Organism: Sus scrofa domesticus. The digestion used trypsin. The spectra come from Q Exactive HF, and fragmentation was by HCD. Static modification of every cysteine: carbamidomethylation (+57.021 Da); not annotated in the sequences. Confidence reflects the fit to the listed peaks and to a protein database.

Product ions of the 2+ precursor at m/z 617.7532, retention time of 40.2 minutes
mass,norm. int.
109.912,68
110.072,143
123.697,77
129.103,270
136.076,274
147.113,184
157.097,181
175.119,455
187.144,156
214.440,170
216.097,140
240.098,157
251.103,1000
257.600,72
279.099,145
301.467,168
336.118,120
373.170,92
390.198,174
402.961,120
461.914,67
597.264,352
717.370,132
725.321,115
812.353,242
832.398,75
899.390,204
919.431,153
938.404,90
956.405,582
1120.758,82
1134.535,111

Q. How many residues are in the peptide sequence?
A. A total of 11 residues.

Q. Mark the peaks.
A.
175.119  y1
597.264  y5
725.321  y6
812.353  y7
899.390  y8
956.405  y9
279.099  b2
336.118  b3
938.404  y9-H2O
251.103  a2
216.097  internal SQ
136.076  Y immonium

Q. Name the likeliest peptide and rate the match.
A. DYGSSQGSYDR (prob. 0.99)